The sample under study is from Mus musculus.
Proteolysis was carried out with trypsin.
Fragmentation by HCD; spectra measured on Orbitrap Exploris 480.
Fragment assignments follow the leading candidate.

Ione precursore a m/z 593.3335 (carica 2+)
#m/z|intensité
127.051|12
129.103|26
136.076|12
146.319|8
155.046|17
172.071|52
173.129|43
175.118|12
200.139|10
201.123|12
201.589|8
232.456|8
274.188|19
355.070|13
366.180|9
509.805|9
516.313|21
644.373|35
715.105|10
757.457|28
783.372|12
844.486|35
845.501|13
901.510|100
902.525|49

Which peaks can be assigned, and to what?
155.046	b2-NH3
172.071	b2
173.129	internal SL-CO
175.118	y1
201.123	internal SL
274.188	y2
516.313	y4
644.373	y5
757.457	y6
844.486	y7
901.510	y8

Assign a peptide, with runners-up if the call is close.
1. GNLGSLQLEVR (high)

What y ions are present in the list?
y1, y2, y4, y5, y6, y7 and y8.

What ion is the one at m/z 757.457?
Peak at m/z 757.457, assigned y6: the last 6 residues (LQLEVR), charge 1+.